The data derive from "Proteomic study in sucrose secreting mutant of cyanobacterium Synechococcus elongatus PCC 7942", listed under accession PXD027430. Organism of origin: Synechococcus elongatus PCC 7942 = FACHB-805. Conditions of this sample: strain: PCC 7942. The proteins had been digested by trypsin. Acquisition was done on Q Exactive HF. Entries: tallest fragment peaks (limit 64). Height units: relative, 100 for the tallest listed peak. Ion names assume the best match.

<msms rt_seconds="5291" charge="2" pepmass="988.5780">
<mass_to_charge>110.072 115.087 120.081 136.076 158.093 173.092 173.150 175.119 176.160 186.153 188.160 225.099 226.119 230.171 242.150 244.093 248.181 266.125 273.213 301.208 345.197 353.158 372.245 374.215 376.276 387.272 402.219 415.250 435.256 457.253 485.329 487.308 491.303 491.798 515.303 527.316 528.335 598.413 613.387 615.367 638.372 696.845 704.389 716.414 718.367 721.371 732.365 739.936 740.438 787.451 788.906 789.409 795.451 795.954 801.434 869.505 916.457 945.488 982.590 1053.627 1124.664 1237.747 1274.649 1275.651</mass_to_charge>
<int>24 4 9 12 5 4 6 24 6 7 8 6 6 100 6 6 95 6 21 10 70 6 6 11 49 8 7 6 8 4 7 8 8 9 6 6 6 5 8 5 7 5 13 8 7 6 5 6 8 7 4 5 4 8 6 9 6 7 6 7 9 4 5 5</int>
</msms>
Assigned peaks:
| m/z | ion |
|---|---|
| 301.21 | b1 +[+229.1629]-A |
| 372.25 | b2 +A |
| 485.33 | b3 +L |
| 613.39 | b4 +Q |
| 869.51 | b6 +QQ |
| 982.59 | b7 +L |
| 1053.63 | b8 +A |
| 1124.66 | b9 +A |
| 1237.75 | b10 +I |
| 795.45 | b13(2+) +SHQ |
| 273.21 | a1 |
| 110.07 | imm(H) |
| 230.17 | tag ion |
Peptide: [+229.1629]-AALQQQLAAISHQLIAA - 0.99
PTMs: a TMT 6/10/11-plex tag on the N-terminus | Molecular formula: C85[13C]4H151N24[15N]O25 | Monoisotopic mass: 1975.1417 Da | Error: -0.2 ppm | Intensity explained: 28% | Bonds covered: 10 of 16 | Measured neutral mass: 1975.141 Da